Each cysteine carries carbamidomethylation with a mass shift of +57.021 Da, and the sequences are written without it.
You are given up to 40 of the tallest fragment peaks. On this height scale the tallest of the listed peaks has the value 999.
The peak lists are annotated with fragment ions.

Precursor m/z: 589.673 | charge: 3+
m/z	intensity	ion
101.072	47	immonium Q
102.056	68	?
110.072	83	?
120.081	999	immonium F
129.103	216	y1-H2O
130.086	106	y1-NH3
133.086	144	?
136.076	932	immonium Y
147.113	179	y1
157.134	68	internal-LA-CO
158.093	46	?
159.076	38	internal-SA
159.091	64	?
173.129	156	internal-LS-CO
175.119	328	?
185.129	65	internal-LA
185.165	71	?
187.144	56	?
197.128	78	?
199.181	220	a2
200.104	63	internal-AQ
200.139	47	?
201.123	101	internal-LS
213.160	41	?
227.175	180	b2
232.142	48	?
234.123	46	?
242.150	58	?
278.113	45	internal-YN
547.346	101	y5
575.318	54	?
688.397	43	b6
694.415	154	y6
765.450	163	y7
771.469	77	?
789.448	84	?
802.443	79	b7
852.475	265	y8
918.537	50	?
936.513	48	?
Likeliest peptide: LLAQVYNLSAFTLSVK, 99%
Modifications: none
Molecular formula: C83H135N19O23
Matched intensity: 74%
Bond coverage: 8 of 15
Stretches of unproven order: A3-Y6, T12-V15

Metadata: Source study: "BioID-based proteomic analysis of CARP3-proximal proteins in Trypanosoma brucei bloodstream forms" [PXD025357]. The sample under study is from Trypanosoma brucei. Sample details: material: cells; time: bloodstream form. The proteins had been digested by trypsin. Mass spectrometer used: Q Exactive. These are deconvoluted peaks, so an ion of higher charge, the precursor included, can appear at its 1+ m/z.